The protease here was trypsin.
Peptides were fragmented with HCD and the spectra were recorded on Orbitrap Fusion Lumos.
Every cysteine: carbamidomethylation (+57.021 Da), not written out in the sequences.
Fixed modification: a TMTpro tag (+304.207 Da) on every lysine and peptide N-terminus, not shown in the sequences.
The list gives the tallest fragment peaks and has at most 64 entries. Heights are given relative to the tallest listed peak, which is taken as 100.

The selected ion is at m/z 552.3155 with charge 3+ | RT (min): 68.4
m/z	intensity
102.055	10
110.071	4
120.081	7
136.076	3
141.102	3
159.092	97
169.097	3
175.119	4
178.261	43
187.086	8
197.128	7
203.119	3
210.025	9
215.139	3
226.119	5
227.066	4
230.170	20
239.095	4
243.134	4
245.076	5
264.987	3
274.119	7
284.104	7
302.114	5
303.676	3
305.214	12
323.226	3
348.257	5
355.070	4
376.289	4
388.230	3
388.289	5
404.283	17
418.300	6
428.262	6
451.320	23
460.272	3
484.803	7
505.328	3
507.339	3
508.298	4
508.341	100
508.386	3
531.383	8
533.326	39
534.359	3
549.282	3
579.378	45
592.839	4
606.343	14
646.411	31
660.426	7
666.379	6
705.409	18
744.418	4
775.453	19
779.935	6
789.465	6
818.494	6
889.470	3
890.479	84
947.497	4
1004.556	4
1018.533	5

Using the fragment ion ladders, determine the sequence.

Given a precursor m/z of 552.3155 and a charge of 3+, the neutral mass equals 1653.925 Da.

y ions: C-terminus first, starting mass water plus a proton (19.018):
y1 451.320: +432.302 = K(+304.21)
y2 508.341: +57.021 = G
y3 579.378: +71.037 = A
How far from the last y ion to MH+? 1075.55 = an unread stretch

b ladder, starting at 1.007 for a proton, read from the N-terminus:
b1 404.283: +403.276 = V with the terminal +304.21
b2 533.326: +129.043 = E
b3 646.411: +113.085 = L/I
b4 775.453: +129.042 = E
b5 890.479: +115.026 = D

Across the two ladders, b 890.479 to the complement of y 579.378: 186.08 = W

The peptide VELEDWAGK is the match, with a theoretical mass of 1653.922 Da. The mass differences alone cannot distinguish L from I.

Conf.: confident
Fragment annotation: imm E at 102.055, imm W at 159.092, internal EL-28 at 215.139, internal ED-18 at 227.066, internal EL at 243.134, internal ED at 245.076, internal DW-28 at 274.119, internal DW at 302.114, intact tag at 305.214, a1 at 376.289, b1 at 404.283, y1 at 451.320, a2 at 505.328, y2 at 508.341, b2 at 533.326, y3 at 579.378, b3 at 646.411, b4 at 775.453, b5 at 890.479